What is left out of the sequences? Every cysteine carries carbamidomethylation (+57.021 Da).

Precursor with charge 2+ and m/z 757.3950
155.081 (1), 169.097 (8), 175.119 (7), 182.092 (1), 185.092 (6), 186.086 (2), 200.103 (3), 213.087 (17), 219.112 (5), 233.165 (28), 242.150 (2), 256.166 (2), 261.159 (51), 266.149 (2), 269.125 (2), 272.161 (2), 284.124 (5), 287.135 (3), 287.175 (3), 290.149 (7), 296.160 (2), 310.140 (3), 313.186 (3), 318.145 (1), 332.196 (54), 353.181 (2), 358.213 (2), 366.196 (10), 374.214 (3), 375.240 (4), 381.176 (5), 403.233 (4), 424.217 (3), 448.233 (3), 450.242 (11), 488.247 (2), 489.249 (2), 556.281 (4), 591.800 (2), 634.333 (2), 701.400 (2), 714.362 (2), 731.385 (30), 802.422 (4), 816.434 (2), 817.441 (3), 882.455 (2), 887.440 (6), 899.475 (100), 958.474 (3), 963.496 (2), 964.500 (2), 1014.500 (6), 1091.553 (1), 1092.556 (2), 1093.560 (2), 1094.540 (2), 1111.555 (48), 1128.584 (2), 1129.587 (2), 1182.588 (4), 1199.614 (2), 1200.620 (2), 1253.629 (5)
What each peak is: 175.119 (y1) | 448.233 (y4) | 634.333 (y6) | 731.385 (y7) | 366.196 (y7++) | 802.422 (y8) | 899.475 (y9) | 450.242 (y9++) | 1014.500 (y10) | 1111.555 (y11) | 556.281 (y11++) | 1182.588 (y12) | 591.800 (y12++) | 1253.629 (y13) | 261.159 (b2) | 332.196 (b3) | 403.233 (b4) | 714.362 (y7-NH3) | 882.455 (y9-NH3) | 233.165 (a2) | 375.240 (a4) | 169.097 (int AP) | 185.092 (int PS) | 213.087 (int PD) | 219.112 (int FA) | 242.150 (int VAA) | 266.149 (int PAP) | 284.124 (int APD) | 290.149 (int FAA) | 310.140 (int PDP) | 353.181 (int PAPS) | 381.176 (int APDP)
Sequence: LFAAPDPAPSVAAMR
Match probability: 99%
Molecular formula: C68H108N18O19S; Calculated monoisotopic mass: 1512.7759 Da; Mass error: -0.3 ppm; Protein: PolyA polymerase family protein (SPO0026, Q5LWH5); Location: 213-227; Protein's organism: Ruegeria pomeroyi; Neutral mass: 1512.775 Da; Residues the ladder does not order: L1-F2, S10-V11, A12-M14

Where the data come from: Species listed for the study: Alteromonas macleodii and Ruegeria pomeroyi DSS-3. Recorded for this sample: strain: DSS-3; material: cells; medium: glucose + acetate. Proteins were cut into peptides with trypsin. Spectra from Orbitrap Fusion.